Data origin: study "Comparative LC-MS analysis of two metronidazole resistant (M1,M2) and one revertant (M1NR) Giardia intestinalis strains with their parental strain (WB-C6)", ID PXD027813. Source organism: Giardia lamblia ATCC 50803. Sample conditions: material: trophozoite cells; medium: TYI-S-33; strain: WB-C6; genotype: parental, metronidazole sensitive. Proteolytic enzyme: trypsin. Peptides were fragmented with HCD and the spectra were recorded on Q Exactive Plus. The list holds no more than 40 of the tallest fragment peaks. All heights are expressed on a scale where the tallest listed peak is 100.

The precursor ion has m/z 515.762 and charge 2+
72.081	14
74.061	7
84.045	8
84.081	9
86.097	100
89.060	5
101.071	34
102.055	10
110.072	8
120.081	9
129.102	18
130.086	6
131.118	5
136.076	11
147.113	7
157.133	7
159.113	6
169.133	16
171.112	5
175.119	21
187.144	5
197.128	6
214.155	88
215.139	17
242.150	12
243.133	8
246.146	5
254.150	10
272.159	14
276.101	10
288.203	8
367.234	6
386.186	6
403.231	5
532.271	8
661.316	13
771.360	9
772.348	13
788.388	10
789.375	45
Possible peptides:
#1 LEAENADLR (very high, 99%)
PTMs: none
Molecular formula: C42H71N13O17
Matched intensity: 34%
Bonds covered: 4 of 8
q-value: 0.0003
Precursor neutral mass: 1029.509 Da
Assignments: y1 = 175.119, y2 = 288.203, y3 = 403.231, y7 = 788.388, b2 = 243.133, y7-NH3 = 771.360, y7-NH3 2+ = 386.186, a2 = 215.139, imm E-H2O = 84.045, imm L/I = 86.097, imm E = 102.055